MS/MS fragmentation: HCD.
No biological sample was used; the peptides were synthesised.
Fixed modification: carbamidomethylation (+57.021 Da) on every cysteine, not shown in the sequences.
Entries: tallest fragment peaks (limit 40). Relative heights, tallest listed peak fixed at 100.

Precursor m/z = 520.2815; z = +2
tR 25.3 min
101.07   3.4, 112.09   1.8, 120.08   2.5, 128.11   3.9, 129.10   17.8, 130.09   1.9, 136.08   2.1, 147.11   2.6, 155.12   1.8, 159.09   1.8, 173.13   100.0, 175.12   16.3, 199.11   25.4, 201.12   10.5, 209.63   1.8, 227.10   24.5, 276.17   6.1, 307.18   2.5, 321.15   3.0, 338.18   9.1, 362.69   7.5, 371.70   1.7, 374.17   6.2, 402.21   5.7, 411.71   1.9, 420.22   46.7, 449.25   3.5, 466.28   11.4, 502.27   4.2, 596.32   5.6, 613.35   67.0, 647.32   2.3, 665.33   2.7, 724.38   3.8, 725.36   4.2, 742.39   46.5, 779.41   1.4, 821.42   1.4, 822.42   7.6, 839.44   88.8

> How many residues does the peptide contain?
It has 8 residues.

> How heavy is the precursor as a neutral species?
1038.548 Da, obtained as 2 × (m/z − 1.00728).

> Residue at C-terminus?
Residue: arginine (R).

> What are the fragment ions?
175.12: y1
338.18: y2
466.28: y3
613.35: y4
307.18: y4^2
742.39: y5
371.70: y5^2
839.44: y6
420.22: y6^2
201.12: b2
321.15: y2-NH3
449.25: y3-NH3
596.32: y4-NH3
724.38: y5-H2O
725.36: y5-NH3
362.69: y5-H2O^2
821.42: y6-H2O
822.42: y6-NH3
411.71: y6-NH3^2
173.13: a2
199.11: int PE-CO
227.10: int PE
276.17: int FK
374.17: int PEF
502.27: int PEFK
665.33: int PEFKY
112.09: immonium R-NH3
120.08: immonium F
136.08: immonium Y

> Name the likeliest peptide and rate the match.
TVPEFKYR (very strong, 99%)

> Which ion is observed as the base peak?
mz=173.13; ion=a2; description=the first 2 residues (TV), charge 1+, minus CO

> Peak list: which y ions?
y1, y2, y3, y4, y5 and y6.

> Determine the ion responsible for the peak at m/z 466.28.
What appears at m/z 466.28 is y3, namely the last 3 residues (KYR), charge 1+.

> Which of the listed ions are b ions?
b2.